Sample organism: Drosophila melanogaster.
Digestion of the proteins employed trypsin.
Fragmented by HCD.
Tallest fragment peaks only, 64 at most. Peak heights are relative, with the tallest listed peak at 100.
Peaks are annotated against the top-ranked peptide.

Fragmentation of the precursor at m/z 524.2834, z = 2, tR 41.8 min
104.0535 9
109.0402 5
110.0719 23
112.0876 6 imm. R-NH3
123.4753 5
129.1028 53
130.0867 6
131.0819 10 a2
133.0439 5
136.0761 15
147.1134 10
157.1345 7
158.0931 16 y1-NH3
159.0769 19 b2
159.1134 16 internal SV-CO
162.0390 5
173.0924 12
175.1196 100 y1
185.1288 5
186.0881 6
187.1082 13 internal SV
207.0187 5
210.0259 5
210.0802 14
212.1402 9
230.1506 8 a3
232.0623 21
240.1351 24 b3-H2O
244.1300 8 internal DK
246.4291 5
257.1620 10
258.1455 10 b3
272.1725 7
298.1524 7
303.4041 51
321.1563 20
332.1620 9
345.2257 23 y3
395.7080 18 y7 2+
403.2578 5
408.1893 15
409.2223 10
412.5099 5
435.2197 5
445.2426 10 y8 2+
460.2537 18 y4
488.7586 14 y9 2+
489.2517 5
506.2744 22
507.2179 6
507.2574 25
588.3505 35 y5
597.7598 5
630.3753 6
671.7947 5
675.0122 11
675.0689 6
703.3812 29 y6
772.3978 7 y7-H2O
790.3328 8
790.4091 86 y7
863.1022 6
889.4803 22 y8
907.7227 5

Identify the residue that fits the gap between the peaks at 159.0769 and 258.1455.
Taking the difference yields 99.0686, in agreement with valine (V), residue mass 99.0684.

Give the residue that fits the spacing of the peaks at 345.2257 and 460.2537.
Delta = 115.0280; match: aspartate (D) (residue mass 115.0269).

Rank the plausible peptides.
ASVSDKDVAR 90%

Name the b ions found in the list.
b2 and b3.

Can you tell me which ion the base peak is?
The ion y1 gives the peak at m/z 175.1196; it corresponds to the last residue (R), charge 1+.

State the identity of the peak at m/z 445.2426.
For m/z 445.2426, the assignment is y8 2+: the last 8 residues (VSDKDVAR), charge 2+.